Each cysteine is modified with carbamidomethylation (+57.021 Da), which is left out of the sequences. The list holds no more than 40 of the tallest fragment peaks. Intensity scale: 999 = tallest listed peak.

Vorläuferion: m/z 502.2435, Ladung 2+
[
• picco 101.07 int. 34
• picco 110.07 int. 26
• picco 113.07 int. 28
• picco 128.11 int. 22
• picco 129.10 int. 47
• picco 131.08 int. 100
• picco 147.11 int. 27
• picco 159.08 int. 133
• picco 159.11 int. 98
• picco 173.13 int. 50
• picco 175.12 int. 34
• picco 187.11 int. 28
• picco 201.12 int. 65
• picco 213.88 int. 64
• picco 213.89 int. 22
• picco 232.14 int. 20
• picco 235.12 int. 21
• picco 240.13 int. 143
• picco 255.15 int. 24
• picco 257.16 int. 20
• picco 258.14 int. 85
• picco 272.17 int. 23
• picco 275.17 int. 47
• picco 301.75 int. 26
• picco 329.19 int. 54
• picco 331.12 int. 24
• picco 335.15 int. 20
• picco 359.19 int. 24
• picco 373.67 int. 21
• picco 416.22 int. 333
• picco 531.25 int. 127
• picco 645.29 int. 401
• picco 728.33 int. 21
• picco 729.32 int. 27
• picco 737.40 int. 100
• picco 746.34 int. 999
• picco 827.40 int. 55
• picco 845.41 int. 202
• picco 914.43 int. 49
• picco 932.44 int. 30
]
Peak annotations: 131.08 is a2, 159.08 is b2, 159.11 is int SV-CO, 173.13 is int VT-CO, 175.12 is y1, 187.11 is int SV, 201.12 is int VT, 240.13 is b3-H2O, 255.15 is y2-NH3, 258.14 is b3, 272.17 is y2, 329.19 is y3, 331.12 is int TND, 359.19 is b4, 373.67 is y7++, 416.22 is y4, 531.25 is y5, 645.29 is y6, 728.33 is y7-H2O, 729.32 is y7-NH3, 746.34 is y7, 827.40 is y8-H2O, 845.41 is y8, 914.43 is y9-H2O, 932.44 is y9
Ranked matches:
* ASVTNDSGPR | 99%
Modified residues: none; Theoretical neutral mass: 1002.4730 Da; Error: -0.6 ppm; Matched intensity: 86%; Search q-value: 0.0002; From protein: Elongator complex protein 4 (ELP4, Q96EB1); Stretches of unproven order: none

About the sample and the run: Taxonomy: Homo sapiens. Experimental condition: strain: U2OS; material: cell lysate pull-down (bound fraction); extract: nanotrap immunoprecipitation. Proteins were subjected to digestion with trypsin. Spectrometer: Q Exactive HF. These are deconvoluted peaks, so an ion of higher charge, the precursor included, can appear at its 1+ m/z.